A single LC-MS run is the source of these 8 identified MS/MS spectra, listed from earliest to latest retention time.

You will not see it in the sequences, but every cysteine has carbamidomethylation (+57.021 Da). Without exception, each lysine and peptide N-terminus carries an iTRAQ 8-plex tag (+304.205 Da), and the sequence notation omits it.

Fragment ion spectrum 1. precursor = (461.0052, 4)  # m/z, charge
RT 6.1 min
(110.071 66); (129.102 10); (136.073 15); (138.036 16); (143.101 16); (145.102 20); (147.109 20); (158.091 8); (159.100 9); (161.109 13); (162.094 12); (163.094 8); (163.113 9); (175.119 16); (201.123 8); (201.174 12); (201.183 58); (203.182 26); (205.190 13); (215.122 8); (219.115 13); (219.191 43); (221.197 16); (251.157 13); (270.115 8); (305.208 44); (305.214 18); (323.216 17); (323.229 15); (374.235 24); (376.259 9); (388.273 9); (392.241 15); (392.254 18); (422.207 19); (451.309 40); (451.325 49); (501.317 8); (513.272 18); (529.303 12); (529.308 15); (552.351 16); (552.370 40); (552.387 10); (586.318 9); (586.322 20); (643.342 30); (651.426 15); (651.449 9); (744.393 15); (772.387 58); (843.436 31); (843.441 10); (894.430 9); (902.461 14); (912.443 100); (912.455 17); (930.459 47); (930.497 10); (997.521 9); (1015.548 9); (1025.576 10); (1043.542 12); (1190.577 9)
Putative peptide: SHGGEASIM(+15.99)VTK - 99%
Matched intensity: 46% | Protein match: mannose-1-phosphate guanylyltransferase (Ahy_A07g032032, A0A444YCY5) | Protein's organism: Arachis hypogaea
Matched peaks:
(110.071 66) [H immonium]; (129.102 10) [unassigned]; (136.073 15) [unassigned]; (138.036 16) [unassigned]; (143.101 16) [unassigned]; (145.102 20) [unassigned]; (147.109 20) [unassigned]; (158.091 8) [unassigned]; (159.100 9) [unassigned]; (161.109 13) [unassigned]; (162.094 12) [unassigned]; (163.094 8) [unassigned]; (163.113 9) [unassigned]; (175.119 16) [unassigned]; (201.123 8) [int(SI)]; (201.174 12) [unassigned]; (201.183 58) [unassigned]; (203.182 26) [unassigned]; (205.190 13) [unassigned]; (215.122 8) [unassigned]; (219.115 13) [unassigned]; (219.191 43) [unassigned]; (221.197 16) [unassigned]; (251.157 13) [unassigned]; (270.115 8) [unassigned]; (305.208 44) [unassigned]; (305.214 18) [whole tag]; (323.216 17) [unassigned]; (323.229 15) [unassigned]; (374.235 24) [unassigned]; (376.259 9) [unassigned]; (388.273 9) [unassigned]; (392.241 15) [b1]; (392.254 18) [unassigned]; (422.207 19) [unassigned]; (451.309 40) [unassigned]; (451.325 49) [y1]; (501.317 8) [a2]; (513.272 18) [b8-H2O²⁺]; (529.303 12) [b2]; (529.308 15) [unassigned]; (552.351 16) [unassigned]; (552.370 40) [y2]; (552.387 10) [unassigned]; (586.318 9) [unassigned]; (586.322 20) [b3]; (643.342 30) [b4]; (651.426 15) [y3]; (651.449 9) [unassigned]; (744.393 15) [a5]; (772.387 58) [b5]; (843.436 31) [b6]; (843.441 10) [unassigned]; (894.430 9) [unassigned]; (902.461 14) [a7]; (912.443 100) [b7-H2O]; (912.455 17) [unassigned]; (930.459 47) [b7]; (930.497 10) [unassigned]; (997.521 9) [unassigned]; (1015.548 9) [a8]; (1025.576 10) [unassigned]; (1043.542 12) [b8]; (1190.577 9) [b9]

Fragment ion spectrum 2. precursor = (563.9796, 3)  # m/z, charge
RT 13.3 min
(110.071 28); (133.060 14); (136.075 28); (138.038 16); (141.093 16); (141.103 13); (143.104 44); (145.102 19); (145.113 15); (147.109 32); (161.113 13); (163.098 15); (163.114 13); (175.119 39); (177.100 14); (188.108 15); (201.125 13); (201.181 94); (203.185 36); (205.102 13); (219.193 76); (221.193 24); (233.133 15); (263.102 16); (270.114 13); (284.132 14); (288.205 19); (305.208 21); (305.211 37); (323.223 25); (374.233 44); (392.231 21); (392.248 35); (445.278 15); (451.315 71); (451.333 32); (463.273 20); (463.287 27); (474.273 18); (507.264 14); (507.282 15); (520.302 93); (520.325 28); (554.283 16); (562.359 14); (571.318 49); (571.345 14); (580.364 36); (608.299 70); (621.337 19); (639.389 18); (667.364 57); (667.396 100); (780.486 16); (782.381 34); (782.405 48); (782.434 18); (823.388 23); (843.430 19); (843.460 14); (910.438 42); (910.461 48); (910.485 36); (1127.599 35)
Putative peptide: SAGFDQLSEK - 99%
Matched intensity: 29%
Matched peaks:
(110.071 28) [unassigned]; (133.060 14) [unassigned]; (136.075 28) [unassigned]; (138.038 16) [unassigned]; (141.093 16) [unassigned]; (141.103 13) [unassigned]; (143.104 44) [unassigned]; (145.102 19) [unassigned]; (145.113 15) [unassigned]; (147.109 32) [unassigned]; (161.113 13) [unassigned]; (163.098 15) [unassigned]; (163.114 13) [unassigned]; (175.119 39) [unassigned]; (177.100 14) [unassigned]; (188.108 15) [unassigned]; (201.125 13) [unassigned]; (201.181 94) [unassigned]; (203.185 36) [unassigned]; (205.102 13) [unassigned]; (219.193 76) [unassigned]; (221.193 24) [unassigned]; (233.133 15) [unassigned]; (263.102 16) [unassigned]; (270.114 13) [unassigned]; (284.132 14) [unassigned]; (288.205 19) [unassigned]; (305.208 21) [unassigned]; (305.211 37) [unassigned]; (323.223 25) [unassigned]; (374.233 44) [unassigned]; (392.231 21) [unassigned]; (392.248 35) [b1]; (445.278 15) [b2-H2O]; (451.315 71) [y1]; (451.333 32) [unassigned]; (463.273 20) [unassigned]; (463.287 27) [b2]; (474.273 18) [unassigned]; (507.264 14) [unassigned]; (507.282 15) [unassigned]; (520.302 93) [b3]; (520.325 28) [unassigned]; (554.283 16) [unassigned]; (562.359 14) [y2-H2O]; (571.318 49) [unassigned]; (571.345 14) [unassigned]; (580.364 36) [y2]; (608.299 70) [unassigned]; (621.337 19) [unassigned]; (639.389 18) [unassigned]; (667.364 57) [b4]; (667.396 100) [y3]; (780.486 16) [y4]; (782.381 34) [unassigned]; (782.405 48) [b5]; (782.434 18) [unassigned]; (823.388 23) [unassigned]; (843.430 19) [unassigned]; (843.460 14) [unassigned]; (910.438 42) [unassigned]; (910.461 48) [b6]; (910.485 36) [unassigned]; (1127.599 35) [unassigned]

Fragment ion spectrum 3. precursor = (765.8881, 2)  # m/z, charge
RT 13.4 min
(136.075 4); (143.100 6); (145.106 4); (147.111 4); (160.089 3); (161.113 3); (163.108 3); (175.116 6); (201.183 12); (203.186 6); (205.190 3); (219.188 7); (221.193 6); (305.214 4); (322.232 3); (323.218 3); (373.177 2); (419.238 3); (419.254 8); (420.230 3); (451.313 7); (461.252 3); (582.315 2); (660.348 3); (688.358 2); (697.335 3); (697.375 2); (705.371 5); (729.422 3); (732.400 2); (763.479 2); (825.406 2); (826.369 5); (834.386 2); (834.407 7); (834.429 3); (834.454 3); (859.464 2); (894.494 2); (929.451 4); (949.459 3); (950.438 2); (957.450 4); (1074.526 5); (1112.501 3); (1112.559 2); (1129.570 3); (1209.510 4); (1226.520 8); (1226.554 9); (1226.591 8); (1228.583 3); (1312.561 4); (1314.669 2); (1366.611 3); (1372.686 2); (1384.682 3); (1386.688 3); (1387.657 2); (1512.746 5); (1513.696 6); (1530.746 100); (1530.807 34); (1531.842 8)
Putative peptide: NYDEMLAQSR - 90%
Matched intensity: 39%
Matched peaks:
(136.075 4) [Y immonium]; (143.100 6) [unassigned]; (145.106 4) [unassigned]; (147.111 4) [unassigned]; (160.089 3) [unassigned]; (161.113 3) [unassigned]; (163.108 3) [unassigned]; (175.116 6) [y1]; (201.183 12) [unassigned]; (203.186 6) [unassigned]; (205.190 3) [unassigned]; (219.188 7) [unassigned]; (221.193 6) [unassigned]; (305.214 4) [whole tag]; (322.232 3) [unassigned]; (323.218 3) [unassigned]; (373.177 2) [y3-NH3]; (419.238 3) [unassigned]; (419.254 8) [b1]; (420.230 3) [unassigned]; (451.313 7) [unassigned]; (461.252 3) [y4]; (582.315 2) [b2]; (660.348 3) [unassigned]; (688.358 2) [y6-NH3]; (697.335 3) [b3]; (697.375 2) [unassigned]; (705.371 5) [y6]; (729.422 3) [unassigned]; (732.400 2) [unassigned]; (763.479 2) [unassigned]; (825.406 2) [unassigned]; (826.369 5) [unassigned]; (834.386 2) [unassigned]; (834.407 7) [y7]; (834.429 3) [unassigned]; (834.454 3) [unassigned]; (859.464 2) [unassigned]; (894.494 2) [unassigned]; (929.451 4) [unassigned]; (949.459 3) [y8]; (950.438 2) [unassigned]; (957.450 4) [unassigned]; (1074.526 5) [unassigned]; (1112.501 3) [y9]; (1112.559 2) [unassigned]; (1129.570 3) [unassigned]; (1209.510 4) [unassigned]; (1226.520 8) [unassigned]; (1226.554 9) [unassigned]; (1226.591 8) [unassigned]; (1228.583 3) [unassigned]; (1312.561 4) [unassigned]; (1314.669 2) [unassigned]; (1366.611 3) [unassigned]; (1372.686 2) [unassigned]; (1384.682 3) [unassigned]; (1386.688 3) [unassigned]; (1387.657 2) [unassigned]; (1512.746 5) [unassigned]; (1513.696 6) [unassigned]; (1530.746 100) [p]; (1530.807 34) [unassigned]; (1531.842 8) [unassigned]

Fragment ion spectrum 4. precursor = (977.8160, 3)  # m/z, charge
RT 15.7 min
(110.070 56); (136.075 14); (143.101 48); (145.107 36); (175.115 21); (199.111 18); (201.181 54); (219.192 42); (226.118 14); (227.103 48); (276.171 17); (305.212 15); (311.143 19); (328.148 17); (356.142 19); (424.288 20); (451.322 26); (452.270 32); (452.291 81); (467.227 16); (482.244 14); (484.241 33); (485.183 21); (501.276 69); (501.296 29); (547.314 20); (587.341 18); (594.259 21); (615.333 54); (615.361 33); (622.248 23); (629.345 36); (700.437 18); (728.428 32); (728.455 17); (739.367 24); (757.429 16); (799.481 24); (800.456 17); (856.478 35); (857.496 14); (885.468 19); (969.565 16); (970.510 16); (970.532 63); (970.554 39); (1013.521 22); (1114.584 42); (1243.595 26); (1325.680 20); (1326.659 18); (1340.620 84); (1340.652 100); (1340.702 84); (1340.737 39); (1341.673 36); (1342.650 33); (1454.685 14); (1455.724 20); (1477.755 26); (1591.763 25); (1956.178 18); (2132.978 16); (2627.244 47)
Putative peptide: FYLAGNPEEEHPETQQQQPQTR - 99%
Matched intensity: 38%
Matched peaks:
(110.070 56) [H immonium]; (136.075 14) [Y immonium]; (143.101 48) [unassigned]; (145.107 36) [unassigned]; (175.115 21) [unassigned]; (199.111 18) [unassigned]; (201.181 54) [unassigned]; (219.192 42) [unassigned]; (226.118 14) [unassigned]; (227.103 48) [unassigned]; (276.171 17) [y2]; (305.212 15) [whole tag]; (311.143 19) [unassigned]; (328.148 17) [unassigned]; (356.142 19) [unassigned]; (424.288 20) [a1]; (451.322 26) [unassigned]; (452.270 32) [unassigned]; (452.291 81) [unassigned]; (467.227 16) [unassigned]; (482.244 14) [unassigned]; (484.241 33) [unassigned]; (485.183 21) [unassigned]; (501.276 69) [y4]; (501.296 29) [unassigned]; (547.314 20) [unassigned]; (587.341 18) [a2]; (594.259 21) [unassigned]; (615.333 54) [b2]; (615.361 33) [unassigned]; (622.248 23) [int(PEEEH)]; (629.345 36) [y5]; (700.437 18) [a3]; (728.428 32) [b3]; (728.455 17) [unassigned]; (739.367 24) [y12²⁺]; (757.429 16) [unassigned]; (799.481 24) [b4]; (800.456 17) [unassigned]; (856.478 35) [b5]; (857.496 14) [unassigned]; (885.468 19) [y7]; (969.565 16) [unassigned]; (970.510 16) [unassigned]; (970.532 63) [b6]; (970.554 39) [unassigned]; (1013.521 22) [y8]; (1114.584 42) [unassigned]; (1243.595 26) [y10]; (1325.680 20) [b9]; (1326.659 18) [unassigned]; (1340.620 84) [unassigned]; (1340.652 100) [y11]; (1340.702 84) [unassigned]; (1340.737 39) [unassigned]; (1341.673 36) [unassigned]; (1342.650 33) [unassigned]; (1454.685 14) [b10]; (1455.724 20) [unassigned]; (1477.755 26) [unassigned]; (1591.763 25) [b11]; (1956.178 18) [unassigned]; (2132.978 16) [y18]; (2627.244 47) [unassigned]

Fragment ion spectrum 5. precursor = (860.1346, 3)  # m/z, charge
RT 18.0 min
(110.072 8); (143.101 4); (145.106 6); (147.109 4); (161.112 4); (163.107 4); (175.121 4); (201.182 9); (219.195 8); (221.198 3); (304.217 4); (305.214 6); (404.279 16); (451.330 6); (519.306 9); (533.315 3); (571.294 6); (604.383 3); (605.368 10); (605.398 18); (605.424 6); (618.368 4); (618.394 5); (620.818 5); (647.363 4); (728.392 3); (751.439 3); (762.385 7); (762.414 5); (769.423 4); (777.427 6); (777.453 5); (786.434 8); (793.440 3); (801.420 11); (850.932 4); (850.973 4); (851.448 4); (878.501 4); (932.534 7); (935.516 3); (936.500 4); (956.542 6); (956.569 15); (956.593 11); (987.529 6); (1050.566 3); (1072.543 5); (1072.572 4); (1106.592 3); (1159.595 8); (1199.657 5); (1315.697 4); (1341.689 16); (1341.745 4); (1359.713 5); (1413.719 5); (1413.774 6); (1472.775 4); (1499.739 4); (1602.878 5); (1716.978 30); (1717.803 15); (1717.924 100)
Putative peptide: VVDTSEHSVTIEVTGDPGK - 99%
Matched intensity: 26%
Matched peaks:
(110.072 8) [H immonium]; (143.101 4) [unassigned]; (145.106 6) [unassigned]; (147.109 4) [unassigned]; (161.112 4) [unassigned]; (163.107 4) [unassigned]; (175.121 4) [unassigned]; (201.182 9) [unassigned]; (219.195 8) [unassigned]; (221.198 3) [unassigned]; (304.217 4) [unassigned]; (305.214 6) [whole tag]; (404.279 16) [b1]; (451.330 6) [unassigned]; (519.306 9) [unassigned]; (533.315 3) [unassigned]; (571.294 6) [b8-H2O²⁺]; (604.383 3) [unassigned]; (605.368 10) [unassigned]; (605.398 18) [y3]; (605.424 6) [unassigned]; (618.368 4) [b3]; (618.394 5) [unassigned]; (620.818 5) [b9-H2O²⁺]; (647.363 4) [unassigned]; (728.392 3) [unassigned]; (751.439 3) [unassigned]; (762.385 7) [unassigned]; (762.414 5) [unassigned]; (769.423 4) [unassigned]; (777.427 6) [unassigned]; (777.453 5) [y5]; (786.434 8) [unassigned]; (793.440 3) [unassigned]; (801.420 11) [b12²⁺]; (850.932 4) [unassigned]; (850.973 4) [b13²⁺]; (851.448 4) [unassigned]; (878.501 4) [y6]; (932.534 7) [unassigned]; (935.516 3) [b6]; (936.500 4) [unassigned]; (956.542 6) [unassigned]; (956.569 15) [unassigned]; (956.593 11) [unassigned]; (987.529 6) [unassigned]; (1050.566 3) [unassigned]; (1072.543 5) [unassigned]; (1072.572 4) [b7]; (1106.592 3) [y8]; (1159.595 8) [b8]; (1199.657 5) [unassigned]; (1315.697 4) [unassigned]; (1341.689 16) [b10-H2O]; (1341.745 4) [unassigned]; (1359.713 5) [b10]; (1413.719 5) [unassigned]; (1413.774 6) [unassigned]; (1472.775 4) [b11]; (1499.739 4) [unassigned]; (1602.878 5) [unassigned]; (1716.978 30) [unassigned]; (1717.803 15) [unassigned]; (1717.924 100) [unassigned]

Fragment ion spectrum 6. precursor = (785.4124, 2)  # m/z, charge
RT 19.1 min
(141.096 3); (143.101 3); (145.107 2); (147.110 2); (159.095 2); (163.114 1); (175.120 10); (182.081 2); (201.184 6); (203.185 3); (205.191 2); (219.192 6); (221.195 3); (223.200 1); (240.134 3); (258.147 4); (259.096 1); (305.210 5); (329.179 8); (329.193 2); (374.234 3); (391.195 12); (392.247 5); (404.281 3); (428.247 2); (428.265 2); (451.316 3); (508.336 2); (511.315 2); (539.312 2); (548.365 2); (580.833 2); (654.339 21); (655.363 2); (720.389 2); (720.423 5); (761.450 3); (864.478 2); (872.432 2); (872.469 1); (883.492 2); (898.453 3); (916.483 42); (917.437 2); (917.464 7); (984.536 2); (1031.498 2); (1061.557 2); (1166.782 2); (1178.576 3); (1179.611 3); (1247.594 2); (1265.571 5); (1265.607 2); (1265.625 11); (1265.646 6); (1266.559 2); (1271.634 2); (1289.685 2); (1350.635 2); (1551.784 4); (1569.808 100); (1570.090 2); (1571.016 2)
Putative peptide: SFDPITVDTDR - 99%
Matched intensity: 58%
Matched peaks:
(141.096 3) [unassigned]; (143.101 3) [unassigned]; (145.107 2) [unassigned]; (147.110 2) [unassigned]; (159.095 2) [unassigned]; (163.114 1) [unassigned]; (175.120 10) [y1]; (182.081 2) [unassigned]; (201.184 6) [unassigned]; (203.185 3) [unassigned]; (205.191 2) [unassigned]; (219.192 6) [unassigned]; (221.195 3) [unassigned]; (223.200 1) [unassigned]; (240.134 3) [unassigned]; (258.147 4) [unassigned]; (259.096 1) [unassigned]; (305.210 5) [unassigned]; (329.179 8) [unassigned]; (329.193 2) [unassigned]; (374.234 3) [unassigned]; (391.195 12) [y3]; (392.247 5) [b1]; (404.281 3) [unassigned]; (428.247 2) [unassigned]; (428.265 2) [unassigned]; (451.316 3) [unassigned]; (508.336 2) [unassigned]; (511.315 2) [a2]; (539.312 2) [b2]; (548.365 2) [unassigned]; (580.833 2) [unassigned]; (654.339 21) [b3]; (655.363 2) [unassigned]; (720.389 2) [unassigned]; (720.423 5) [unassigned]; (761.450 3) [unassigned]; (864.478 2) [b5]; (872.432 2) [unassigned]; (872.469 1) [unassigned]; (883.492 2) [unassigned]; (898.453 3) [y8-H2O]; (916.483 42) [y8]; (917.437 2) [unassigned]; (917.464 7) [unassigned]; (984.536 2) [unassigned]; (1031.498 2) [y9]; (1061.557 2) [unassigned]; (1166.782 2) [unassigned]; (1178.576 3) [y10]; (1179.611 3) [b8]; (1247.594 2) [unassigned]; (1265.571 5) [unassigned]; (1265.607 2) [unassigned]; (1265.625 11) [unassigned]; (1265.646 6) [unassigned]; (1266.559 2) [unassigned]; (1271.634 2) [unassigned]; (1289.685 2) [unassigned]; (1350.635 2) [unassigned]; (1551.784 4) [unassigned]; (1569.808 100) [p]; (1570.090 2) [unassigned]; (1571.016 2) [unassigned]

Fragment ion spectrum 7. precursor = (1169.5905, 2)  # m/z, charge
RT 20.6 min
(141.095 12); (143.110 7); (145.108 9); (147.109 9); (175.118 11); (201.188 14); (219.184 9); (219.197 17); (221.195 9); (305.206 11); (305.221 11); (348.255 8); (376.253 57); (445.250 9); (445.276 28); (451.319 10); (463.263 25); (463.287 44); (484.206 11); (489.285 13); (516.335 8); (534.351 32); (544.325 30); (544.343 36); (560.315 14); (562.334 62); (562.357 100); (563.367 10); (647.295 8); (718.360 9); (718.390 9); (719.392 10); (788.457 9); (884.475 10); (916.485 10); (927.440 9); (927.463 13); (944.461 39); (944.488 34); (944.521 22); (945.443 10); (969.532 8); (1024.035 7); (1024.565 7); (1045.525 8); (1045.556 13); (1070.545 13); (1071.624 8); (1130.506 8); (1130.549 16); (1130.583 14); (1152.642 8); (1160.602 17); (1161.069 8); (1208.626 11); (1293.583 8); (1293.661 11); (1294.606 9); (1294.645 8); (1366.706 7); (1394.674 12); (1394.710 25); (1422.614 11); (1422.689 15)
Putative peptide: ASVPEQEYWPEGTASQVR - 99%
Matched intensity: 49%
Matched peaks:
(141.095 12) [unassigned]; (143.110 7) [unassigned]; (145.108 9) [unassigned]; (147.109 9) [unassigned]; (175.118 11) [y1]; (201.188 14) [unassigned]; (219.184 9) [unassigned]; (219.197 17) [unassigned]; (221.195 9) [unassigned]; (305.206 11) [unassigned]; (305.221 11) [unassigned]; (348.255 8) [a1]; (376.253 57) [b1]; (445.250 9) [unassigned]; (445.276 28) [b2-H2O]; (451.319 10) [unassigned]; (463.263 25) [unassigned]; (463.287 44) [b2]; (484.206 11) [int(PEQE)]; (489.285 13) [y4]; (516.335 8) [unassigned]; (534.351 32) [a3]; (544.325 30) [unassigned]; (544.343 36) [b3-H2O]; (560.315 14) [y5]; (562.334 62) [unassigned]; (562.357 100) [b3]; (563.367 10) [unassigned]; (647.295 8) [unassigned]; (718.360 9) [unassigned]; (718.390 9) [y7]; (719.392 10) [unassigned]; (788.457 9) [b5]; (884.475 10) [unassigned]; (916.485 10) [unassigned]; (927.440 9) [unassigned]; (927.463 13) [y9-NH3]; (944.461 39) [unassigned]; (944.488 34) [y9]; (944.521 22) [unassigned]; (945.443 10) [unassigned]; (969.532 8) [unassigned]; (1024.035 7) [unassigned]; (1024.565 7) [unassigned]; (1045.525 8) [unassigned]; (1045.556 13) [b7]; (1070.545 13) [unassigned]; (1071.624 8) [unassigned]; (1130.506 8) [unassigned]; (1130.549 16) [y10]; (1130.583 14) [unassigned]; (1152.642 8) [unassigned]; (1160.602 17) [p-H2O²⁺]; (1161.069 8) [p-NH3²⁺]; (1208.626 11) [b8]; (1293.583 8) [unassigned]; (1293.661 11) [unassigned]; (1294.606 9) [unassigned]; (1294.645 8) [unassigned]; (1366.706 7) [a9]; (1394.674 12) [b9]; (1394.710 25) [unassigned]; (1422.614 11) [unassigned]; (1422.689 15) [y12]

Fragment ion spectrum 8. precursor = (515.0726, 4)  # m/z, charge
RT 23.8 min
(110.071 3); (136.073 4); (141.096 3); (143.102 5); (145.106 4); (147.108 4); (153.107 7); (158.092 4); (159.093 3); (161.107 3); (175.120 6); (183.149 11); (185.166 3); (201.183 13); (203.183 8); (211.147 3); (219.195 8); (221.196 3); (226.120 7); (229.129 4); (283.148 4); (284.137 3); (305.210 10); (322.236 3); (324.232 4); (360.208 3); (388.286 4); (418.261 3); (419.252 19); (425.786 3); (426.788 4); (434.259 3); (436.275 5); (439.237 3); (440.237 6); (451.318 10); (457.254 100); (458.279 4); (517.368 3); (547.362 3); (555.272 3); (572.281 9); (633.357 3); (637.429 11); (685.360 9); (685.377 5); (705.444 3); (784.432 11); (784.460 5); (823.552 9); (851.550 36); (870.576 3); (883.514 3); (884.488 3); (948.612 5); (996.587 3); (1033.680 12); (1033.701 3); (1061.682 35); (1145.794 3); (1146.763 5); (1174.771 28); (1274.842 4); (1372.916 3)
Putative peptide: NKPILVVLDPQGR - 99%
Matched intensity: 59%
Matched peaks:
(110.071 3) [unassigned]; (136.073 4) [unassigned]; (141.096 3) [unassigned]; (143.102 5) [unassigned]; (145.106 4) [unassigned]; (147.108 4) [unassigned]; (153.107 7) [unassigned]; (158.092 4) [y1-NH3]; (159.093 3) [unassigned]; (161.107 3) [unassigned]; (175.120 6) [y1]; (183.149 11) [unassigned]; (185.166 3) [unassigned]; (201.183 13) [unassigned]; (203.183 8) [unassigned]; (211.147 3) [unassigned]; (219.195 8) [unassigned]; (221.196 3) [unassigned]; (226.120 7) [int(PQ)]; (229.129 4) [y4²⁺]; (283.148 4) [unassigned]; (284.137 3) [unassigned]; (305.210 10) [unassigned]; (322.236 3) [unassigned]; (324.232 4) [unassigned]; (360.208 3) [unassigned]; (388.286 4) [unassigned]; (418.261 3) [unassigned]; (419.252 19) [b1]; (425.786 3) [unassigned]; (426.788 4) [unassigned]; (434.259 3) [unassigned]; (436.275 5) [unassigned]; (439.237 3) [unassigned]; (440.237 6) [unassigned]; (451.318 10) [unassigned]; (457.254 100) [y4]; (458.279 4) [unassigned]; (517.368 3) [unassigned]; (547.362 3) [unassigned]; (555.272 3) [unassigned]; (572.281 9) [y5]; (633.357 3) [unassigned]; (637.429 11) [b6²⁺]; (685.360 9) [y6]; (685.377 5) [unassigned]; (705.444 3) [unassigned]; (784.432 11) [y7]; (784.460 5) [unassigned]; (823.552 9) [a2]; (851.550 36) [b2]; (870.576 3) [unassigned]; (883.514 3) [y8]; (884.488 3) [unassigned]; (948.612 5) [b3]; (996.587 3) [y9]; (1033.680 12) [unassigned]; (1033.701 3) [a4]; (1061.682 35) [b4]; (1145.794 3) [unassigned]; (1146.763 5) [unassigned]; (1174.771 28) [b5]; (1274.842 4) [unassigned]; (1372.916 3) [b7]

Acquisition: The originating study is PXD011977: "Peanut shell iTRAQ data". The specimen is from Arachis hypogaea. Sample conditions: run type: fraction series; material: shell; extract: high-pH reversed-phase peptide fraction; itraq channels: mixed treatment conditions. Protease used: trypsin. Acquisition instrument: TripleTOF 5600.